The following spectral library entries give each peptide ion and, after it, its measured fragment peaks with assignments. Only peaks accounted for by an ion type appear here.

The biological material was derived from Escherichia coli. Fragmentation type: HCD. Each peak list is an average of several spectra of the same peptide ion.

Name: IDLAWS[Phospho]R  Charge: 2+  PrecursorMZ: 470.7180
175.119 92 y(1);
201.123 324 a(2);
229.118 452 b(2);
342.202 81 b(3);
430.219 562 y(3)-H3PO4;
501.256 767 y(4)-H3PO4;
599.232 124 y(4);
614.341 988 y(5)-H3PO4;
712.317 123 y(5);
729.367 999 y(6)-H3PO4;
827.343 144 y(6)
P(correct): 0.99

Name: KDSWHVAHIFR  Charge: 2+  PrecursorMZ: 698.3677
110.072 578 imm. H;
120.081 136 imm. F;
175.119 684 y(1);
226.119 133 b(2)-H2O;
244.129 171 b(2);
322.187 227 y(2);
411.177 141 int. SWH;
435.271 171 y(3);
440.251 299 y(7)^2;
445.233 296 int. HVAH;
572.331 360 y(4);
576.807 285 y(9)^2;
626.302 137 a(5);
634.320 208 y(10)^2;
643.368 999 y(5);
654.300 213 b(5);
689.363 162 prec-H2O^2;
689.859 178 prec-NH3^2;
742.436 918 y(6);
753.369 193 b(6);
879.495 952 y(7);
961.462 124 b(8);
1065.575 164 y(8);
1152.607 172 y(9)
P(correct): 0.99

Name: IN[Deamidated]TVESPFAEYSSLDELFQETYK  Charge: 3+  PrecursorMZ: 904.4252
201.087 107 int. AE;
245.077 218 int. DE;
245.129 75 int. PF;
276.134 105 int. FQ;
310.176 264 y(2);
311.175 82 y(2)+i;
312.155 100 b(3)-H2O;
330.166 106 b(3);
411.224 411 y(3);
522.257 126 y(4)-H2O;
540.266 449 y(4);
558.281 144 b(5);
627.300 190 b(6)-H2O;
645.312 133 b(6);
650.315 84 y(5)-H2O;
651.298 188 y(5)-NH3;
668.324 422 y(5);
815.393 999 y(6);
889.431 188 b(8);
928.478 443 y(7);
942.456 78 b(9)-H2O;
960.468 244 b(9);
1039.508 86 y(8)-H2O;
1057.520 317 y(8);
1071.501 148 b(10)-H2O;
1089.510 732 b(10);
1154.537 84 y(9)-H2O;
1172.547 892 y(9);
1252.576 147 b(11);
1285.629 215 y(10);
1321.595 88 b(12)-H2O;
1372.664 250 y(11);
1408.630 166 b(13)-H2O;
1459.697 234 y(12);
1622.763 80 y(13)
P(correct): 0.99

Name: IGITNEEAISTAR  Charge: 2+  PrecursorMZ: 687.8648
143.118 163 a(2);
171.113 249 b(2);
175.119 324 y(1);
216.097 184 int. TN;
244.093 653 int. NE;
434.235 562 y(4);
547.321 337 y(5);
618.359 585 y(6);
747.400 818 y(7);
876.443 513 y(8);
990.484 761 y(9);
1091.531 999 y(10);
1261.644 213 y(12)
P(correct): 0.99